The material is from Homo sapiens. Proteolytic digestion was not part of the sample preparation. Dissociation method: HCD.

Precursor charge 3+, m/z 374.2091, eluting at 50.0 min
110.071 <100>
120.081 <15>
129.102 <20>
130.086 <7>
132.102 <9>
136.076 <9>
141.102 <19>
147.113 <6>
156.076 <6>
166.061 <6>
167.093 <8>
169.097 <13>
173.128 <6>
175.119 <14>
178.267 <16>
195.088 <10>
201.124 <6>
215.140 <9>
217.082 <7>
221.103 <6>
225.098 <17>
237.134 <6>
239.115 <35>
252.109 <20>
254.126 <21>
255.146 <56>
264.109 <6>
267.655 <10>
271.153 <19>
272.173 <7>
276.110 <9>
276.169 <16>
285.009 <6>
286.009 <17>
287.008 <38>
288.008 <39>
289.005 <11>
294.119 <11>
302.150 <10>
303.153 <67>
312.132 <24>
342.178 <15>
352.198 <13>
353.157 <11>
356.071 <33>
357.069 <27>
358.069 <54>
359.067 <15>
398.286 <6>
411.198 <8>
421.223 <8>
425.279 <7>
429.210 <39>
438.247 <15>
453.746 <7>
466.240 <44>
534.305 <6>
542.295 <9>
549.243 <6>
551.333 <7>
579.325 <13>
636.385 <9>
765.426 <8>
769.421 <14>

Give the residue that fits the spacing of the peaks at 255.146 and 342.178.
The peaks are 87.032 apart, matching serine (S) with residue mass 87.032.

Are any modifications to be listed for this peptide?
Modifications to report: none.

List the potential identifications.
LTHNLLSSHV
Conf.: 0.99

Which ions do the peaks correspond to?
imm H: 110.071
b2: 215.140
y2-H2O: 237.134
y2: 255.146
int(SSH-H2O): 294.119
int(SSH): 312.132
y3: 342.178
b3: 352.198
int(THN): 353.157
y4-H2O: 411.198
y4: 429.210
a4: 438.247
y8^2: 453.746
b4: 466.240
y5: 542.295
a5: 551.333
b5: 579.325
y7: 769.421

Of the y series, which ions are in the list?
y2, y3, y4, y5, y7 and y8.

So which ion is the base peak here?
Peak m/z 110.071 -> imm H: the immonium ion of histidine.